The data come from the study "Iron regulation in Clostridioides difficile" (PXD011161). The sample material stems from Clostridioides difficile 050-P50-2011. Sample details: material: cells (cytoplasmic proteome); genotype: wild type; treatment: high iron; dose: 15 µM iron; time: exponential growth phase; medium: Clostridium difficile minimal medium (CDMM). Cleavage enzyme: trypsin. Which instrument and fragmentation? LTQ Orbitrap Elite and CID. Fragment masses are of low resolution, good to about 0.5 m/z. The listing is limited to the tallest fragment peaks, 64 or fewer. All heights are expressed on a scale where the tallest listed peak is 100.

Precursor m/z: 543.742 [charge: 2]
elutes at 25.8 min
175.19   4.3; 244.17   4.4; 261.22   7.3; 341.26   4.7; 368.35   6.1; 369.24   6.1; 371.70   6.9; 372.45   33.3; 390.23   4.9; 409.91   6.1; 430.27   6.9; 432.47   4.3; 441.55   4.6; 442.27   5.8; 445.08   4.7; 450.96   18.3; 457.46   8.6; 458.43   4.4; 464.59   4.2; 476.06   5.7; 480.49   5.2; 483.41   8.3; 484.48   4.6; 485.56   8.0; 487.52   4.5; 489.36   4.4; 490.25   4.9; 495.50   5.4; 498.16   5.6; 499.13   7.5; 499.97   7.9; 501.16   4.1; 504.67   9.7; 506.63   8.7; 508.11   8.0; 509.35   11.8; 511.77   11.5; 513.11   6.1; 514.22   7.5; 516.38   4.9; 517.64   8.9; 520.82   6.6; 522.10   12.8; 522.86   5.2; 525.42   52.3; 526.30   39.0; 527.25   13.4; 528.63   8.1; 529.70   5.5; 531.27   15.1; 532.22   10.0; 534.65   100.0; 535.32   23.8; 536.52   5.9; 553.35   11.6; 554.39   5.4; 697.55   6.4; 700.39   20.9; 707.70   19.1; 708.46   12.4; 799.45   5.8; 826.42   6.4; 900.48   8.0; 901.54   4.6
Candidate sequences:
* ADSLM(+15.99)YENK, 99%
Share of listed intensity explained: 29%; Backbone bonds with an ion: 5 of 8; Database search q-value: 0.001; Order not fixed by the main ion series: A1-D2, S3-L4, N8-K9
Peak annotations:
175.19   4.3 unassigned; 244.17   4.4 y2-NH3; 261.22   7.3 y2; 341.26   4.7 unassigned; 368.35   6.1 unassigned; 369.24   6.1 unassigned; 371.70   6.9 unassigned; 372.45   33.3 unassigned; 390.23   4.9 y3; 409.91   6.1 unassigned; 430.27   6.9 unassigned; 432.47   4.3 unassigned; 441.55   4.6 unassigned; 442.27   5.8 unassigned; 445.08   4.7 unassigned; 450.96   18.3 y7++; 457.46   8.6 unassigned; 458.43   4.4 unassigned; 464.59   4.2 unassigned; 476.06   5.7 unassigned; 480.49   5.2 unassigned; 483.41   8.3 unassigned; 484.48   4.6 unassigned; 485.56   8.0 unassigned; 487.52   4.5 unassigned; 489.36   4.4 unassigned; 490.25   4.9 unassigned; 495.50   5.4 unassigned; 498.16   5.6 unassigned; 499.13   7.5 unassigned; 499.97   7.9 unassigned; 501.16   4.1 unassigned; 504.67   9.7 unassigned; 506.63   8.7 unassigned; 508.11   8.0 unassigned; 509.35   11.8 unassigned; 511.77   11.5 unassigned; 513.11   6.1 unassigned; 514.22   7.5 unassigned; 516.38   4.9 b5-H2O; 517.64   8.9 unassigned; 520.82   6.6 unassigned; 522.10   12.8 unassigned; 522.86   5.2 unassigned; 525.42   52.3 unassigned; 526.30   39.0 unassigned; 527.25   13.4 unassigned; 528.63   8.1 unassigned; 529.70   5.5 unassigned; 531.27   15.1 unassigned; 532.22   10.0 unassigned; 534.65   100.0 p-H2O++; 535.32   23.8 unassigned; 536.52   5.9 unassigned; 553.35   11.6 y4; 554.39   5.4 y4 iso1; 697.55   6.4 b6; 700.39   20.9 y5; 707.70   19.1 unassigned; 708.46   12.4 unassigned; 799.45   5.8 unassigned; 826.42   6.4 b7; 900.48   8.0 y7; 901.54   4.6 y7 iso1